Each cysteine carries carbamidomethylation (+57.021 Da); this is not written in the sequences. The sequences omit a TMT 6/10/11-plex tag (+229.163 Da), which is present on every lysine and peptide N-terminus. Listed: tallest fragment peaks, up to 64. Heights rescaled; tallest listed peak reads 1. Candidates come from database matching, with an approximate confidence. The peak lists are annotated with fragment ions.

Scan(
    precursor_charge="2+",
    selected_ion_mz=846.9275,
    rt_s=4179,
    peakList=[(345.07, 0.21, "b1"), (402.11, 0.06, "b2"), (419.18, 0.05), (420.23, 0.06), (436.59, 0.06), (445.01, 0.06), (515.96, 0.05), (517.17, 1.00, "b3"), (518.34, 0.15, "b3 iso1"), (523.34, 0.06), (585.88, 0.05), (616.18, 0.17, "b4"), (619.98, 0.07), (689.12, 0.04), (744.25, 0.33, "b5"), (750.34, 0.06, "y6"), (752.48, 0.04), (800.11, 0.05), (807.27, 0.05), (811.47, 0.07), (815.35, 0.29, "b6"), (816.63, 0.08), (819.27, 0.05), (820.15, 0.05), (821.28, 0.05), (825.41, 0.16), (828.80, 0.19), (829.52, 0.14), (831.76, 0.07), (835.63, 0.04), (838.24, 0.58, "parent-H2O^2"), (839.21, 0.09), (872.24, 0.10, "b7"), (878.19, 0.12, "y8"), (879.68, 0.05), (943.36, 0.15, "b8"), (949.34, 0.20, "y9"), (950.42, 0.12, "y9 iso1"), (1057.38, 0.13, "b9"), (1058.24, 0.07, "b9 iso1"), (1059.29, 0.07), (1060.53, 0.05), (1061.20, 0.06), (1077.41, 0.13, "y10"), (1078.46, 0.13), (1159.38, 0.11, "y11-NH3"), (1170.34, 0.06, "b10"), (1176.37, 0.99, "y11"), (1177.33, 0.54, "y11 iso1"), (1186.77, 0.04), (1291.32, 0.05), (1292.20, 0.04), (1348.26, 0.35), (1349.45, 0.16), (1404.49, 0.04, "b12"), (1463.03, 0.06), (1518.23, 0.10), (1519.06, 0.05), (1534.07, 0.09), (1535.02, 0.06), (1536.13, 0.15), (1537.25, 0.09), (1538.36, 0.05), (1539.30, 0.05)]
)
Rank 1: DGDVQAGANLSFNR (0.99)
Precursor mass error: -1.5 ppm
Explained intensity: 63%
Neutral mass: 1691.840 Da
Order not fixed by the main ion series: S11-F12, N13-R14

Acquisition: Organisms in this study: Homo sapiens and Mus musculus. Sample conditions: material: hippocampus; tmt channels: Ubqln2 knockout and wild type littermates mixed; method: TMT10-plex SPS-MS3, Orbitrap Fusion; fraction: 9. Cleaved with trypsin. Fragmentation used: CID. Fragment masses are of low resolution, good to about 0.5 m/z.